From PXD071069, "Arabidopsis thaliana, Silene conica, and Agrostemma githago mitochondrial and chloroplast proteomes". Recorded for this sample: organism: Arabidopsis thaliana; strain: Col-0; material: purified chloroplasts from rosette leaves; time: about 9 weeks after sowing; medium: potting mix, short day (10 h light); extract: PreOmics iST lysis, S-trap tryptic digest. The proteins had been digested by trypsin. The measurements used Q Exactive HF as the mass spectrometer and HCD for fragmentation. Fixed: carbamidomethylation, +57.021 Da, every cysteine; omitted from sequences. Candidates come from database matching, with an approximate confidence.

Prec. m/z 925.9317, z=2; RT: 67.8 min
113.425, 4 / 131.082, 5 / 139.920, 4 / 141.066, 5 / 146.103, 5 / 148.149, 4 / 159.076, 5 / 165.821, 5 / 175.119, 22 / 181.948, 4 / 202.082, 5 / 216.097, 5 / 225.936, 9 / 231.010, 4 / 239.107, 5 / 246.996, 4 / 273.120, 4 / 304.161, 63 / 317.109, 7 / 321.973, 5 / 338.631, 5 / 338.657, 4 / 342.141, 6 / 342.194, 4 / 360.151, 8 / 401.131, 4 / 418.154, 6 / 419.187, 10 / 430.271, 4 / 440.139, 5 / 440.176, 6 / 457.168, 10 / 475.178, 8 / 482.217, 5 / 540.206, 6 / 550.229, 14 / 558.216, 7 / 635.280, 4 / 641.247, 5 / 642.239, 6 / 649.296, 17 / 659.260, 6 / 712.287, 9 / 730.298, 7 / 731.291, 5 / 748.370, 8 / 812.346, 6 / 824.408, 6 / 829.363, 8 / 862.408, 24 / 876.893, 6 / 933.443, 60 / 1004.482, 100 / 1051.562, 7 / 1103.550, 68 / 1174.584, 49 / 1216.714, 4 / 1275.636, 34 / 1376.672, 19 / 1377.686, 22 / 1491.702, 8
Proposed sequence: GTNSDTTAVAANVVMDER - 99%
Theoretical neutral mass: 1849.8476 Da
Error: +0.7 ppm
Share of listed intensity explained: 80%
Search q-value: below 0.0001
Measured neutral mass: 1849.849 Da
Residues whose order the peaks leave open: G1-T2
Annotation:
m/z 175.119: y1
m/z 304.161: y2
m/z 419.187: y3
m/z 550.229: y4
m/z 649.296: y5
m/z 748.370: y6
m/z 862.408: y7
m/z 933.443: y8
m/z 1004.482: y9
m/z 1103.550: y10
m/z 1174.584: y11
m/z 1275.636: y12
m/z 1376.672: y13
m/z 1491.702: y14
m/z 159.076: b2
m/z 273.120: b3
m/z 360.151: b4
m/z 475.178: b5
m/z 141.066: b2-H2O
m/z 342.141: b4-H2O
m/z 457.168: b5-H2O
m/z 558.216: b6-H2O
m/z 659.260: b7-H2O
m/z 730.298: b8-H2O
m/z 829.363: b9-H2O
m/z 131.082: a2
m/z 202.082: int(NS)
m/z 216.097: int(TN)
m/z 317.109: int(NSD)
m/z 418.154: int(TNSD)
m/z 1377.686: y13 M+1